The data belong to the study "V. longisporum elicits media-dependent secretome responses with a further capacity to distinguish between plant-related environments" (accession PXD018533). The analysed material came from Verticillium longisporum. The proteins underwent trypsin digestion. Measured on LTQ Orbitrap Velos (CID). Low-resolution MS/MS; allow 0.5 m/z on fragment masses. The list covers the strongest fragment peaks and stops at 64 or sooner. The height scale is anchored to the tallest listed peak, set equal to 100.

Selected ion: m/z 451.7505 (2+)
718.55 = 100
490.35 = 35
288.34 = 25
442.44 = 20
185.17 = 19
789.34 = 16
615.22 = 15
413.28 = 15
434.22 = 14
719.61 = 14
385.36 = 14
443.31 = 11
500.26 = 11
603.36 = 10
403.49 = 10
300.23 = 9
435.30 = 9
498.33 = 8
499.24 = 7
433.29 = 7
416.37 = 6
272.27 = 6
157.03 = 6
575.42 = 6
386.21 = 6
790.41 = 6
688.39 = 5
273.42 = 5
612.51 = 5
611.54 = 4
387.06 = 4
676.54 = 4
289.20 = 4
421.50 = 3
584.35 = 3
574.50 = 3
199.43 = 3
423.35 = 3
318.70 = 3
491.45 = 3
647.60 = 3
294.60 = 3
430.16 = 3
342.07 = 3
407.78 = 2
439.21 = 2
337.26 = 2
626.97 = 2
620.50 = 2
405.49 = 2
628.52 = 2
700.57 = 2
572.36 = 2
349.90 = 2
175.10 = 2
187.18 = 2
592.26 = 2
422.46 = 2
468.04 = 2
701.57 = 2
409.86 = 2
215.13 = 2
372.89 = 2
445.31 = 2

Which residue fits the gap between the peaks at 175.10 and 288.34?
A residue mass of 113.08, that of leucine or isoleucine (L/I), matches the observed gap of 113.24.

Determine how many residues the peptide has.
8 residues long.

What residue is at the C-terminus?
Arginine, i.e. R.

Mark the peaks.
y1 +R 175.10 | y2 +L 288.34 | y4 +SD 490.35 | y5 +L 603.36 | y6 +D 718.55 | y7 +A 789.34 | b2 +IA 185.17 | b3 +D 300.23 | b4 +L 413.28 | b5 +S 500.26 | b6 +D 615.22 | a3 272.27 | y4 13C 491.45 | y6 13C 719.61 | y7 13C 790.41

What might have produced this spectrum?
{"IADLSDLR": 0.99}

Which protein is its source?
Uncharacterized protein (HYQ45_000252, A0A8I3A2R2), residues 373 to 380 (shared; other genes: 5).

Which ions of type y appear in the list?
y1, y2, y4, y5, y6 and y7.